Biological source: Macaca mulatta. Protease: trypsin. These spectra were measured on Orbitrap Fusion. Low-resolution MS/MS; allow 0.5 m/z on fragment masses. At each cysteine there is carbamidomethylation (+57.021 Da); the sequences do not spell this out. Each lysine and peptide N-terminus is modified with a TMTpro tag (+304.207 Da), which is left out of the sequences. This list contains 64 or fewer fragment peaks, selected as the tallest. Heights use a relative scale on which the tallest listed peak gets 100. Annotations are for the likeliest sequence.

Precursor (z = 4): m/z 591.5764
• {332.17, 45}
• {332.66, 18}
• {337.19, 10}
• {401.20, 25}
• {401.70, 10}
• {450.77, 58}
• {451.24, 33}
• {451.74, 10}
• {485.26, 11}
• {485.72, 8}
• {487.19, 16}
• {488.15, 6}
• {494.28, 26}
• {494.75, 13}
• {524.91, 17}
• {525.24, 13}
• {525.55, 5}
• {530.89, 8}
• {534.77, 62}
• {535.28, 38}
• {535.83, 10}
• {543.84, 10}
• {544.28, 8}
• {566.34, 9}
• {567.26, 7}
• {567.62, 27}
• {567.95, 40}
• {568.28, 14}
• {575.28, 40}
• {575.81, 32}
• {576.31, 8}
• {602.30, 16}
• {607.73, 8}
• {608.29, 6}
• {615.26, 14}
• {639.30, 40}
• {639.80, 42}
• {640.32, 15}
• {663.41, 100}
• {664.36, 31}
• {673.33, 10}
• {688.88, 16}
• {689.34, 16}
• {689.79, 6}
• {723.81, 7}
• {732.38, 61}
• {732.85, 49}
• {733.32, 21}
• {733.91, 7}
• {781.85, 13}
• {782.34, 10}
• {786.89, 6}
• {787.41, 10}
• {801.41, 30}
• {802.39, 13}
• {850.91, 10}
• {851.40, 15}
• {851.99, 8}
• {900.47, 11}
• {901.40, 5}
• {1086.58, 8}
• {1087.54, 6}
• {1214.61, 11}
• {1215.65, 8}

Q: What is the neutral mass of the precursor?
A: 2362.276 Da [(m/z − 1.00728) × 4].

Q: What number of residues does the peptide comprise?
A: Residues: 16.

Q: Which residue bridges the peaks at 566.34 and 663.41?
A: The gap equals 97.07 and corresponds to proline (P), which has a residue mass of 97.05.

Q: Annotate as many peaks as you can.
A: y1 (451.24), y2 (566.34), y3 (663.41), y3 2+ (332.17), y7 2+ (575.28), y8 2+ (639.80), y9 2+ (688.88), y10 2+ (732.38), y11 2+ (781.85), b3 (602.30), b4 (673.33), b5 (801.41), b6 (900.47), b8 (1086.58), b8 2+ (543.84), b9 (1214.61), b9 2+ (607.73), b12 2+ (787.41), b13 2+ (851.40), b8-H2O 2+ (534.77), y3 isotope (664.36), b5 isotope (802.39), b6 isotope (901.40), b8 isotope (1087.54), b9 isotope (1215.65)

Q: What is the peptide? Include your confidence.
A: APEAQVSVQPNFQPDK, 0.99

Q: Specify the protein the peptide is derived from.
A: Prostaglandin-H2 D-isomerase (EGK_07166, G7NEV6), residues 23 to 38 (not unique: other genes encoding it, 1).